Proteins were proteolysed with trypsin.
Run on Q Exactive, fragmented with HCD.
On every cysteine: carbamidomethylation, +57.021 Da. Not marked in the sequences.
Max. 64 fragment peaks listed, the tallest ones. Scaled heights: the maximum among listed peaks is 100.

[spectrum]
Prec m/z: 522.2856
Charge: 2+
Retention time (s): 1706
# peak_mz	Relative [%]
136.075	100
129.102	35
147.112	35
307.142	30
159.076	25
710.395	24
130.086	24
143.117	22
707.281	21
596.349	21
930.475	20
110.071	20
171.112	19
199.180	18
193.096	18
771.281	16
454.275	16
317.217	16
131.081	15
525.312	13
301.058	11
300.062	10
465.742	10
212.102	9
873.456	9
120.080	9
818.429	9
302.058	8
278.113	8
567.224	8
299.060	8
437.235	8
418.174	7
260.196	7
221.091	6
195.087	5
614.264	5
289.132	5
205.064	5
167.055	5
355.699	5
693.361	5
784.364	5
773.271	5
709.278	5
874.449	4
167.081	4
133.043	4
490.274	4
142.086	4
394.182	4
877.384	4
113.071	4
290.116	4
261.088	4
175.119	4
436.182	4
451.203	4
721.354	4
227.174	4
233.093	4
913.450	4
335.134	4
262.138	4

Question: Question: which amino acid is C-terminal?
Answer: K = lysine.

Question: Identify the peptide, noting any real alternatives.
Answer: {"LGYNAAHGLK": "99%"}

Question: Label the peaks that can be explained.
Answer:
- 136.08: immonium Y
- 129.10: y1-H2O
- 147.11: y1
- 710.40: y7
- 130.09: y1-NH3
- 143.12: a2
- 596.35: y6
- 930.48: y9
- 110.07: immonium H
- 171.11: b2
- 193.10: GY-CO internal
- 454.28: y4
- 317.22: y3
- 525.31: y5
- 465.74: y9²⁺
- 873.46: y8
- 278.11: YN internal
- 437.24: y8²⁺
- 260.20: y2
- 221.09: GY internal
- 195.09: HG internal
- 355.70: y7²⁺
- 693.36: y7-NH3
- 784.36: b8
- 394.18: NAAH internal
- 913.45: y9-NH3
- 335.13: GYN internal

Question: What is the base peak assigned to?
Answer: At m/z 136.075 the ion is immonium Y, which denotes the immonium ion of tyrosine.